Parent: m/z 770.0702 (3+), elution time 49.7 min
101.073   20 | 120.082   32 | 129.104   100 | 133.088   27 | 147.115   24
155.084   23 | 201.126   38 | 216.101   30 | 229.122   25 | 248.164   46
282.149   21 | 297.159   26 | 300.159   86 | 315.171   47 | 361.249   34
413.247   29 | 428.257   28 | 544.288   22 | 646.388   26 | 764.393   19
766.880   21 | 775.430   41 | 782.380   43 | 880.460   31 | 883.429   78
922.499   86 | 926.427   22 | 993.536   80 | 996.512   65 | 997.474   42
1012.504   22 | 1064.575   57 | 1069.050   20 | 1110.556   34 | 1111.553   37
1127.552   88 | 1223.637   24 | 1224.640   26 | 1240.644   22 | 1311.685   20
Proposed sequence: (carb)-KLTEDKAESAQAAFEDAVITK
Assignment confidence: 0.85
Mods: carbamylation on the N-terminus; Elemental formula: C99H162N26O37; Calculated mass: 2307.1594 Da; Intensity explained: 42%; Bonds covered: 10 of 20
Fragment ions: 101.073 immonium Q, 120.082 immonium F, 129.104 y1-H2O, 147.115 y1, 248.164 y2, 315.171 internal DKA, 361.249 y3, 646.388 y6, 764.393 precursor-NH3+++, 775.430 y7, 922.499 y8, 993.536 y9, 1012.504 y19++, 1064.575 y10, 1069.050 y20++

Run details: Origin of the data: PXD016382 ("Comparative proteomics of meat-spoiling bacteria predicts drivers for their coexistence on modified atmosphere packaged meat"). Sample conditions: material: bacterial cells; medium: meat simulation medium; time: exponential growth phase. Enzyme: trypsin. Spectra were recorded on Q Exactive HF-X using HCD fragmentation.